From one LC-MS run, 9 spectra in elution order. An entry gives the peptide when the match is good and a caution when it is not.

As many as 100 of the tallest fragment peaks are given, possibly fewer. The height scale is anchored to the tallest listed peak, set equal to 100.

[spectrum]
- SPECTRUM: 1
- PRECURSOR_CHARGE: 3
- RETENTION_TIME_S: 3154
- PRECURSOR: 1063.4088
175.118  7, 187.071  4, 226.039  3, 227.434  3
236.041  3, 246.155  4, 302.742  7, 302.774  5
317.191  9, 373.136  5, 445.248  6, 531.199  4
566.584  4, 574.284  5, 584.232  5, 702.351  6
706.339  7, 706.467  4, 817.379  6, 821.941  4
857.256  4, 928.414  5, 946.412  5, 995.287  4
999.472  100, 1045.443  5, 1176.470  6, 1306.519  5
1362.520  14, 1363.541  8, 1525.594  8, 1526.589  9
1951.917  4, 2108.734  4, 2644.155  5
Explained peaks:
m/z 175.118: y1+ +R
m/z 246.155: y2+ +A
m/z 317.191: y3+ +A
m/z 445.248: y4+ +Q
m/z 574.284: y5+ +E
m/z 702.351: y6+ +Q
m/z 817.379: y7+ +D
m/z 946.412: y8+ +E
m/z 1176.470: y10+ +DD
m/z 1362.520: y12+ +GE
m/z 1525.594: y13+ +Y
m/z 531.199: b5+
m/z 928.414: y8-H2O+
m/z 584.232: b6-H2O+
m/z 2108.734: b20-NH3+
m/z 373.136: int QED
m/z 1526.589: y13+ isotope
What it could be:
  SAQEDAGEADEEENGEYGEDDEDQEQAAR isolated at M+2: 0.55
  SAQEDAGEADEEEN(+0.98)GEYGEDDEDQEQAAR isolated at M+1: 0.30
Deamidation and a 13C precursor both add about 1 Da.

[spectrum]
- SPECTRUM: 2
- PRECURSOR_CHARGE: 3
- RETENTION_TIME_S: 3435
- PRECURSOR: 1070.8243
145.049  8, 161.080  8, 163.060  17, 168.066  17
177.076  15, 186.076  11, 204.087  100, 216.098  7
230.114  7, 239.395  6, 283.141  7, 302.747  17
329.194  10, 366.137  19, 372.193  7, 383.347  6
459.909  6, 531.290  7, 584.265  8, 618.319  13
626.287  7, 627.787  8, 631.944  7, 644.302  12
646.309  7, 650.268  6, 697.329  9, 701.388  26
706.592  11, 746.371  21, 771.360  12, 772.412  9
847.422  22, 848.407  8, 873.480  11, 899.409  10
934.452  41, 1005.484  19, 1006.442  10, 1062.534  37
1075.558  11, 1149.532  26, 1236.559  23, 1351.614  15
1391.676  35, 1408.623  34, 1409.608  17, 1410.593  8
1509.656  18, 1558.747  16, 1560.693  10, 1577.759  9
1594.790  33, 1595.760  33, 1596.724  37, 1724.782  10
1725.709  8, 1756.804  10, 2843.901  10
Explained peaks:
m/z 329.194: y3+ +GPR
m/z 531.290: y5+ +TT
m/z 618.319: y6+ +S
m/z 746.371: y8+ +GA
m/z 847.422: y9+ +T
m/z 934.452: y10+ +S
m/z 1005.484: y11+ +A
m/z 1062.534: y12+ +G
m/z 1149.532: y13+ +S
m/z 1236.559: y14+ +S
m/z 1351.614: y15+ +D
m/z 1408.623: y16+ +G
m/z 1509.656: y17+ +T
m/z 1596.724: y18+ +S
m/z 1724.782: y20+ +GA
m/z 230.114: b3+ +AAS
m/z 372.193: b5+ +AA
m/z 644.302: b8+ +SNA
m/z 1560.693: y38-H2O++
m/z 283.141: b4-H2O+
m/z 626.287: b8-H2O+
m/z 697.329: b9-H2O+
m/z 1595.760: b21-H2O+
m/z 216.098: int GAS
What it could be:
  AASAASNAAGPGTSASAAAGASTGDSSGASTGASTTGPR isolated at M+1: 0.90

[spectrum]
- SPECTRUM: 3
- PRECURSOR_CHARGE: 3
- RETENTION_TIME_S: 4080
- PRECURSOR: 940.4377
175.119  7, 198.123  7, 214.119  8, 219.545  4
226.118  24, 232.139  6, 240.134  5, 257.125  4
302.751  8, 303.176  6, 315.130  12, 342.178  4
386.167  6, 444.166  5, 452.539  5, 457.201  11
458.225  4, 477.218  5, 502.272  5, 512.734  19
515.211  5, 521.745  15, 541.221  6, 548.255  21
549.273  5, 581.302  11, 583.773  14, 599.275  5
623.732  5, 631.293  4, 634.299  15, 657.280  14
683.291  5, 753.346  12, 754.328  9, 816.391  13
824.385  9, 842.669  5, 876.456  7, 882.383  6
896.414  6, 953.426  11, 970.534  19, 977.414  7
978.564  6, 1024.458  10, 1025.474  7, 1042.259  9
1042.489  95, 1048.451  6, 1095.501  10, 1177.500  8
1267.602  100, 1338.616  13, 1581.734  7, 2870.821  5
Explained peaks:
m/z 175.119: y1+ +R
m/z 232.139: y2+ +G
m/z 303.176: y3+ +A
m/z 502.272: y5+ +QA
m/z 816.391: y8+ +GQE
m/z 1042.489: y10+ +PE
m/z 521.745: y10++
m/z 1267.602: y12+ +PQ
m/z 634.299: y12++
m/z 1338.616: y13+ +A
m/z 1581.734: y16+ +GDA
m/z 214.119: b3+ +AAA
m/z 342.178: b5+ +AG
m/z 457.201: b6+ +D
m/z 657.280: b8+ +AE
m/z 754.328: b9+ +P
m/z 896.414: b11+ +AA
m/z 953.426: b12+ +G
m/z 1024.458: b13+ +A
m/z 1095.501: b14+ +A
m/z 1025.474: y10-NH3+
m/z 512.734: y10-H2O++
m/z 198.123: int PQ-CO
m/z 226.118: int PQ
m/z 240.134: int PAA
m/z 315.130: int EGQ
m/z 386.167: int QEQ
m/z 541.221: int PEGQE
What it could be:
  AAAAGDAEPAAGAAAAGDAAPQPEGQEQAAGR isolated at M+1: 0.99

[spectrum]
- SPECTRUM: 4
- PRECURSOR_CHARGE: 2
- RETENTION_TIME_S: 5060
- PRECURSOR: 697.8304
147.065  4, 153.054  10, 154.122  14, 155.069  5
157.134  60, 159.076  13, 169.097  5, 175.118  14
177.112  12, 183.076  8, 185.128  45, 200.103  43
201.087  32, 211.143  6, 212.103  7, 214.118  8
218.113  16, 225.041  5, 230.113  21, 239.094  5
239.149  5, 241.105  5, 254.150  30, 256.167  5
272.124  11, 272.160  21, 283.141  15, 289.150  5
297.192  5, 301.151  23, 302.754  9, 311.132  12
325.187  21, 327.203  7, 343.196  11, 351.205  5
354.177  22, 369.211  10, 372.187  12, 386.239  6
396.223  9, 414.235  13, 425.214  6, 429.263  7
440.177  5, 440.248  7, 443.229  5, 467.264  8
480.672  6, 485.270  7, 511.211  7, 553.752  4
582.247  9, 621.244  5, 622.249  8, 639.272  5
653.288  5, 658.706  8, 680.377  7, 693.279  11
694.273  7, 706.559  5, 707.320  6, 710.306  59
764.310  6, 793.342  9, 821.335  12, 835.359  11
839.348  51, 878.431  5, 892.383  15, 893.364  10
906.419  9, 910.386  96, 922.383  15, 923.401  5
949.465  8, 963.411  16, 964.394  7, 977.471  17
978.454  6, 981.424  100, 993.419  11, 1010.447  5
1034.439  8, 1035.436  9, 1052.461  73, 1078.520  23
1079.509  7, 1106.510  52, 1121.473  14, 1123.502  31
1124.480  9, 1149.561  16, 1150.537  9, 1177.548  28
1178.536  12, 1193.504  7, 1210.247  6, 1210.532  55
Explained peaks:
m/z 218.113: y2+ +QA
m/z 289.150: y3+ +A
m/z 440.177: y4+ +E(+21.98)
m/z 511.211: y5+ +A
m/z 582.247: y6+ +A
m/z 653.288: y7+ +A
m/z 710.306: y8+ +G
m/z 839.348: y9+ +E
m/z 910.386: y10+ +A
m/z 981.424: y11+ +A
m/z 1052.461: y12+ +A
m/z 1123.502: y13+ +A
m/z 1210.532: y14+ +S
m/z 185.128: b2+ +AL
m/z 272.160: b3+ +S
m/z 343.196: b4+ +A
m/z 414.235: b5+ +A
m/z 485.270: b6+ +A
m/z 1106.510: b13+
m/z 1177.548: b14+ +A
m/z 200.103: y2-H2O+
m/z 201.087: y2-NH3+
m/z 272.124: y3-NH3+
m/z 693.279: y8-NH3+
m/z 821.335: y9-H2O+
m/z 892.383: y10-H2O+
m/z 893.364: y10-NH3+
m/z 963.411: y11-H2O+
m/z 964.394: y11-NH3+
m/z 1034.439: y12-H2O+
m/z 1035.436: y12-NH3+
m/z 1193.504: y14-NH3+
m/z 254.150: b3-H2O+
m/z 325.187: b4-H2O+
m/z 396.223: b5-H2O+
m/z 467.264: b6-H2O+
m/z 157.134: a2+
m/z 386.239: a5+
m/z 159.076: int SA
m/z 212.103: int SAA-H2O
m/z 214.118: int AAA
m/z 230.113: int SAA
m/z 301.151: int SAAA
What it could be:
  ALSAAAAEGAAAEAQA and a sodium ion in place of a proton (+21.982 Da), position not fixed by the fragments: 0.90

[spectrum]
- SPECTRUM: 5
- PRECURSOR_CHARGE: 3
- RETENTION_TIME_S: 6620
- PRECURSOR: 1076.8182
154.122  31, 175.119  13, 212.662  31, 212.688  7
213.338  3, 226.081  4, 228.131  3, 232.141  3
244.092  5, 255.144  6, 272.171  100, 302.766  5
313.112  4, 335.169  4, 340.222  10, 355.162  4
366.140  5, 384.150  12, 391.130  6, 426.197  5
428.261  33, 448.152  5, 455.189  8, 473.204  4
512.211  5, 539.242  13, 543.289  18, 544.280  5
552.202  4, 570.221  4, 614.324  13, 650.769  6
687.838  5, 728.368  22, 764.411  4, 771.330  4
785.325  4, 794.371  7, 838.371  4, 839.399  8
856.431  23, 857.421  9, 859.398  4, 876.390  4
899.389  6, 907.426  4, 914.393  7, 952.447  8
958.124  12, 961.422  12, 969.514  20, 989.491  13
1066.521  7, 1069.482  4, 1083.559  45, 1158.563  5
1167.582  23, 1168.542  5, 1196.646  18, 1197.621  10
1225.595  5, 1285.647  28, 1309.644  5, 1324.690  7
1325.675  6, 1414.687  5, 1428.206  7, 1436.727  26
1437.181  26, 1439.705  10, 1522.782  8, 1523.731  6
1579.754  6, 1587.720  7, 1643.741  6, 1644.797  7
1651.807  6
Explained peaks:
m/z 175.119: y1+ +R
m/z 272.171: y2+ +P
m/z 428.261: y4+ +GV
m/z 543.289: y5+ +D
m/z 614.324: y6+ +A
m/z 728.368: y7+ +N
m/z 856.431: y8+ +Q
m/z 969.514: y9+ +L
m/z 1083.559: y10+ +N
m/z 1196.646: y11+ +L
m/z 1324.690: y12+ +Q
m/z 1439.705: y13+ +D
m/z 244.092: b2+ +EN
m/z 473.204: b5+ +SAA
m/z 914.393: b10+
m/z 255.144: y2-NH3+
m/z 839.399: y8-NH3+
m/z 1066.521: y10-NH3+
m/z 226.081: b2-H2O+
m/z 313.112: b3-H2O+
m/z 384.150: b4-H2O+
m/z 455.189: b5-H2O+
m/z 512.211: b6-H2O+
m/z 570.221: b7-NH3+
m/z 391.130: int M(+15.99)DQ
m/z 448.152: int GM(+15.99)DQ
What it could be:
  ENSAAGGPTEN(+0.98)GVDAAAAGM(+15.99)DQLNLQNADGVPR isolated at M+1: 0.85

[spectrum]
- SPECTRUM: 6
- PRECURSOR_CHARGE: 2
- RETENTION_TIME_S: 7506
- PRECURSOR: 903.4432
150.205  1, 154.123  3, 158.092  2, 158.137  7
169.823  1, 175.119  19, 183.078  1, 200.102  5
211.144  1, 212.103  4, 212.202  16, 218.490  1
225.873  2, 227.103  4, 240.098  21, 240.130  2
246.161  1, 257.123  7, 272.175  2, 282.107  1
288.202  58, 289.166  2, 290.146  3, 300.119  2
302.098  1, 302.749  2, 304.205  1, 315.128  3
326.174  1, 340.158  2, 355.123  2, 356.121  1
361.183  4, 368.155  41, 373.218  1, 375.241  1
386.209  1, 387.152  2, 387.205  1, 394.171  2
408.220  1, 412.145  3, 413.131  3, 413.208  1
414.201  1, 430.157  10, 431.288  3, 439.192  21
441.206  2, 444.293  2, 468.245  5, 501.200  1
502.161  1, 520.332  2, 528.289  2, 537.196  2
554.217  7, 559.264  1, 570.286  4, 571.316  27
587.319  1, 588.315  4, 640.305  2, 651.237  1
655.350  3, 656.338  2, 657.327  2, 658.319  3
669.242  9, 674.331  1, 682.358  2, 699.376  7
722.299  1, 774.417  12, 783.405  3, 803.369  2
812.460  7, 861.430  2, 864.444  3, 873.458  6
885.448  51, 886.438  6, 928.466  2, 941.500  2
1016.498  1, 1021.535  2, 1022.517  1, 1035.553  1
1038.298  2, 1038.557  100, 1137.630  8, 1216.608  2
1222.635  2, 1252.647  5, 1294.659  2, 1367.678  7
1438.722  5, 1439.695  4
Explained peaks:
m/z 175.119: y1+ +R
m/z 290.146: y2+ +D
m/z 361.183: y3+ +A
m/z 571.316: y5+ +PL
m/z 699.376: y6+ +Q
m/z 812.460: y7+ +L
m/z 941.500: y8+ +E
m/z 1038.557: y9+ +P
m/z 1137.630: y10+ +V
m/z 1252.647: y11+ +D
m/z 1367.678: y12+ +D
m/z 1438.722: y13+ +A
m/z 240.098: b3+ +AN(-17.03)A
m/z 368.155: b4+ +Q
m/z 439.192: b5+ +A
m/z 554.217: b6+ +D
m/z 669.242: b7+ +D
m/z 158.092: y1-NH3+
m/z 682.358: y6-NH3+
m/z 1021.535: y9-NH3+
m/z 537.196: b6-NH3+
m/z 651.237: b7-H2O+
m/z 212.103: a3+
m/z 340.158: a4+
m/z 200.102: int AQ
m/z 211.144: int PL
m/z 227.103: int PE
m/z 302.098: int ADD
m/z 315.128: int QAD
m/z 430.157: int QADD
m/z 468.245: int PELQ
What it could be:
  AN(-17.03)AQADDVPELQPLADR: 0.60
  ANAQ(-17.03)ADDVPELQPLADR: 0.10
The doubt is over which residue is modified.

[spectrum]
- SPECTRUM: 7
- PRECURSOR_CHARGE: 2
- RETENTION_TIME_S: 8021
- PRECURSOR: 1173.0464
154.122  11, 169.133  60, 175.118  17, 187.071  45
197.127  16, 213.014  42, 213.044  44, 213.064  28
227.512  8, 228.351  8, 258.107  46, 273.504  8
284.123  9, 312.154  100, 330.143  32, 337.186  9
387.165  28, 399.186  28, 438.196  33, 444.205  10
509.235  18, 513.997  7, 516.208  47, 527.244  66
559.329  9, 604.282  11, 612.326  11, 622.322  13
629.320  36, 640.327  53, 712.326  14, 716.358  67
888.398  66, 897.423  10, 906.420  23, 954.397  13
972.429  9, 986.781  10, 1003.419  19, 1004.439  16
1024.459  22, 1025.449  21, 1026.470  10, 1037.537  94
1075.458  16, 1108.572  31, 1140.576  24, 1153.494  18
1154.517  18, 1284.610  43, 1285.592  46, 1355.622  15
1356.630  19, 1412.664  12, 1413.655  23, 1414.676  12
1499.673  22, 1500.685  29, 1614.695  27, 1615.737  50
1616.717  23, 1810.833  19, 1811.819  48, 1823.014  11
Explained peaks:
m/z 629.320: y5+
m/z 716.358: y6+ +S
m/z 888.398: y8+ +GD
m/z 1003.419: y9+ +D
m/z 1284.610: y12+ +LPA
m/z 1355.622: y13+ +A
m/z 1412.664: y14+ +G
m/z 1499.673: y15+ +S
m/z 1614.695: y16+ +D
m/z 1810.833: y18+ +PV
m/z 1811.819: b19+
m/z 1153.494: y11-H2O+
m/z 1154.517: y11-NH3+
m/z 897.423: y18-NH3++
m/z 1025.449: y21-H2O++
m/z 330.143: b3-NH3+
m/z 387.165: b4-NH3+
m/z 516.208: b5-NH3+
m/z 712.326: b7-NH3+
m/z 258.107: int AGE
m/z 284.123: int GEP
m/z 312.154: int PVD
m/z 399.186: int PVDS
m/z 527.244: int PVDSGA
m/z 1356.630: y13+ isotope
m/z 1413.655: y14+ isotope
m/z 1500.685: y15+ isotope
What it could be:
  QFAGEPVDSGALPADGDSPRLDE isolated at M+2: 0.90
  Q(+0.98)FAGEPVDSGALPADGDSPRLDE isolated at M+1: 0.05
Deamidation and a 13C precursor both add about 1 Da.

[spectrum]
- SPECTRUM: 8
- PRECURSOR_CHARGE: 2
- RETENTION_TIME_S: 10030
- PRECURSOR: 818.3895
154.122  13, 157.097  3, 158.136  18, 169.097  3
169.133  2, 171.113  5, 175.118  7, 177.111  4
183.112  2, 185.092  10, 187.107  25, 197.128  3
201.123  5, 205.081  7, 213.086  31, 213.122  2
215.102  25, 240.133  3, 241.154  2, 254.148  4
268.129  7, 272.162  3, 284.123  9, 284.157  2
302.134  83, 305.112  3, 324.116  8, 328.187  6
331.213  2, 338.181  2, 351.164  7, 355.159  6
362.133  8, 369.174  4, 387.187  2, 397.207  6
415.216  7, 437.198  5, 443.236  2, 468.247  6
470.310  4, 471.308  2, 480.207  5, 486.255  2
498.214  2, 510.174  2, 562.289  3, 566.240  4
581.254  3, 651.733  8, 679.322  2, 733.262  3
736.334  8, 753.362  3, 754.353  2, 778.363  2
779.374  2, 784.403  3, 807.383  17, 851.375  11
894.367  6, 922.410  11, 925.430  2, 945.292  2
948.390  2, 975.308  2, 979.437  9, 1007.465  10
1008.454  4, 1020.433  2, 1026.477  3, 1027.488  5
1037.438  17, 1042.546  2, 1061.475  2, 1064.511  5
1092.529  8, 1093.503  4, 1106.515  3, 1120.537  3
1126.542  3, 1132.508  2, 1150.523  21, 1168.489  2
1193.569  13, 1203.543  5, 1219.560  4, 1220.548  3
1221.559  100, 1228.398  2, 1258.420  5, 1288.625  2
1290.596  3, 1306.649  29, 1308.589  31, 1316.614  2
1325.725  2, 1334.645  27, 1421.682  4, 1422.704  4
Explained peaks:
m/z 205.081: y2+ +DA
m/z 302.134: y3+ +P
m/z 566.240: y5+ +E(+21.98)I
m/z 679.322: y6+ +I
m/z 807.383: y8+ +GA
m/z 922.410: y9+ +D
m/z 1037.438: y10+ +D
m/z 1150.523: y11+ +I
m/z 1308.589: y13+ +SA
m/z 1421.682: y14+ +I
m/z 215.102: b2+ +DV
m/z 328.187: b3+ +I
m/z 415.216: b4+ +S
m/z 486.255: b5+ +A
m/z 1221.559: b12+
m/z 1334.645: b13+ +I
m/z 284.123: y3-H2O+
m/z 1132.508: y11-H2O+
m/z 397.207: b4-H2O+
m/z 468.247: b5-H2O+
m/z 1203.543: b12-H2O+
m/z 187.107: a2+
m/z 1193.569: a12+
m/z 1306.649: a13+
m/z 183.112: int IS-H2O
m/z 185.092: int PD-CO
m/z 201.123: int IS
m/z 213.086: int PD
m/z 254.148: int ISA-H2O
m/z 272.162: int ISA
m/z 387.187: int SAID
What it could be:
  DVISAIDDGAIEIPDA plus a sodium ion in place of a proton (+21.982 Da), site not determined: 0.90

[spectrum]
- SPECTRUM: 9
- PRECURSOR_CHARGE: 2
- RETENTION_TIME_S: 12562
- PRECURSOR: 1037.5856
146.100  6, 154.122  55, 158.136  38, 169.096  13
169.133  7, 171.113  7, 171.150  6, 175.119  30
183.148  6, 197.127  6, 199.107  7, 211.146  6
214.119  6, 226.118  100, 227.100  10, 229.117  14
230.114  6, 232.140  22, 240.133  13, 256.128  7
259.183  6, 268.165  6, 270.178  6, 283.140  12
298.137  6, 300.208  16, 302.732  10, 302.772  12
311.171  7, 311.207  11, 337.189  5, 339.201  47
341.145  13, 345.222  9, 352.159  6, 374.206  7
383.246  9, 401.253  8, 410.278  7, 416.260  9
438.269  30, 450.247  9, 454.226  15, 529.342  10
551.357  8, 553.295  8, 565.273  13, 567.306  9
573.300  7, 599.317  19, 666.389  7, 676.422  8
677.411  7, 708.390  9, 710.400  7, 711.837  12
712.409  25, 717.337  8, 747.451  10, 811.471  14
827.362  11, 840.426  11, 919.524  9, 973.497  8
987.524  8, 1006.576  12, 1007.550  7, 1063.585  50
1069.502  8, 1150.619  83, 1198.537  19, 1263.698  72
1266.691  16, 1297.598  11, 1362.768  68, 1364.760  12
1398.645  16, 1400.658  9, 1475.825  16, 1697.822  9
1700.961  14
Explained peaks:
m/z 175.119: y1+ +R
m/z 232.140: y2+ +G
m/z 345.222: y3+ +I
m/z 416.260: y4+ +A
m/z 529.342: y5+ +L
m/z 747.451: y7+ +AF
m/z 919.524: y9+ +TA
m/z 1006.576: y10+ +S
m/z 1063.585: y11+ +G
m/z 1150.619: y12+ +S
m/z 1263.698: y13+ +I
m/z 1362.768: y14+ +V
m/z 1700.961: y17+ +PQI
m/z 567.306: y12-NH3++
m/z 339.201: int PQI
m/z 341.145: int DPQ
m/z 438.269: int PQIV
m/z 454.226: int LDPQ
m/z 551.357: int PQIVI
What it could be:
  AALDPQIVISGSTAAFLAIGR isolated at M+3: 0.99

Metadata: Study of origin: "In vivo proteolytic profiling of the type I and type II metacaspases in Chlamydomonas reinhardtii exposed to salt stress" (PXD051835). The sample was prepared from Chlamydomonas reinhardtii. The study maps in vivo protease substrates of the two metacaspases (type I and type II) of the green alga Chlamydomonas reinhardtii under standard conditions and salt stress. Wild type and each metacaspase mutant were differentially labelled at protein N-termini, mixed 1:1, and N-terminal peptides enriched, giving four mixed samples (two mutants by two conditions). The protease used was trypsin. MS2 spectra: HCD, acquired on Q Exactive HF.